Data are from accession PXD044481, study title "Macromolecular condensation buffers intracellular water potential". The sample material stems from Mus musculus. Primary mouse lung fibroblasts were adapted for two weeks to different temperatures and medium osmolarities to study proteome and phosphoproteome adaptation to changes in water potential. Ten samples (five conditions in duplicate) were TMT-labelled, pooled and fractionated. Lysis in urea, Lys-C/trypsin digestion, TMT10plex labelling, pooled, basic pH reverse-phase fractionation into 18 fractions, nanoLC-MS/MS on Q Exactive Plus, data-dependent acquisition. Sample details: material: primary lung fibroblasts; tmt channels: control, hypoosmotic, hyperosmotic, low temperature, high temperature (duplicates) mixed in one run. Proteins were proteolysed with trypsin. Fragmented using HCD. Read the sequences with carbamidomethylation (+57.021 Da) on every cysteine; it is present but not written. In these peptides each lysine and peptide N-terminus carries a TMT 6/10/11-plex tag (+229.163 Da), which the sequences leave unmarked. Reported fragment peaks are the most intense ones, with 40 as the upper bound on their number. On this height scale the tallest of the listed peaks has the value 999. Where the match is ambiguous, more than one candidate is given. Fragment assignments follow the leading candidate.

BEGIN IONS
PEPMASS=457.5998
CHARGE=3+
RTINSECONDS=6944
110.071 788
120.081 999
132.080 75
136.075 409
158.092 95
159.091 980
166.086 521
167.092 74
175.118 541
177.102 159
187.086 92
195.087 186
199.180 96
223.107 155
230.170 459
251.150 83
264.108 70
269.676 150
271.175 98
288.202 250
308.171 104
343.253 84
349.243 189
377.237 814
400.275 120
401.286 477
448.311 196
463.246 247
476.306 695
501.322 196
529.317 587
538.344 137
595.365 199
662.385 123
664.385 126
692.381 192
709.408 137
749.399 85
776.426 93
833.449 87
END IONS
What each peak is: 175.118 is y1 +R | 288.202 is y2 +L | 401.286 is y3 +L | 538.344 is y4 +H | 269.676 is y4++ | 595.365 is y5 +G | 709.408 is y6 +N | 377.237 is b1 +F | 476.306 is b2 +V | 662.385 is b3 +W | 776.426 is b4 +N | 833.449 is b5 +G | 158.092 is y1-NH3 | 271.175 is y2-NH3 | 692.381 is y6-NH3 | 349.243 is a1 | 448.311 is a2 | 167.092 is GH-CO internal | 195.087 is GH internal | 251.150 is HL internal | 308.171 is GHL internal | 110.071 is imm(H) | 120.081 is imm(F) | 159.091 is imm(W) | 230.170 is cleaved tag
Proposed peptide: FVWNGHLLR
Confidence in the match: 99%
Formula: C63[13C]4H100N17[15N]O13; Theoretical neutral mass: 1369.7822 Da; Precursor error: -3.4 ppm; Bond coverage: 8 of 8; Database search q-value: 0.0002; Measured neutral mass: 1369.778 Da; Order not fixed by the main ion series: none